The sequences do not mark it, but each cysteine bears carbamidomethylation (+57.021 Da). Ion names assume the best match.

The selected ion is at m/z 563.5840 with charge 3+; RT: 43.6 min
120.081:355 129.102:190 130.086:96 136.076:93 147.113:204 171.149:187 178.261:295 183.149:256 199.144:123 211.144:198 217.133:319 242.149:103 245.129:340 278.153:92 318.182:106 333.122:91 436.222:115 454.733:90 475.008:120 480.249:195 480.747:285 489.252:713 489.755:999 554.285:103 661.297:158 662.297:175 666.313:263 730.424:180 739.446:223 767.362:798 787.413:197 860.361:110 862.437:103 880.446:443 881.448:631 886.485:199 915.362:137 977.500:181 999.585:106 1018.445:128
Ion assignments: y1 +K 147.113; y7 860.361; y9 +SA 1018.445; b2 +VV 199.144; y1-H2O 129.102; y1-NH3 130.086; a2 171.149; immonium F 120.081
Potential peptides:
* VVEPDMSAGFCPDHK [good]
Modified residues: only the fixed ones
Molecular formula: C72H109N19O24S2
Theoretical neutral mass: 1687.7334 Da
Source protein: Ryanodine receptor 2 (Ryr2, E9Q401)
Species: Mus musculus
Measured neutral mass: 1687.730 Da
Residues whose order the peaks leave open: E3-M6, S7-A8, G9-H14

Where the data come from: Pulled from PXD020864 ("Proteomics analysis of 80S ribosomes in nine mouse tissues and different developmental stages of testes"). This one is from Mus musculus. The sample: material: brain; time: adult; extract: 80S ribosome (monosome) proteins. The proteins had been digested by trypsin. Run on Orbitrap Fusion Lumos, fragmented with HCD.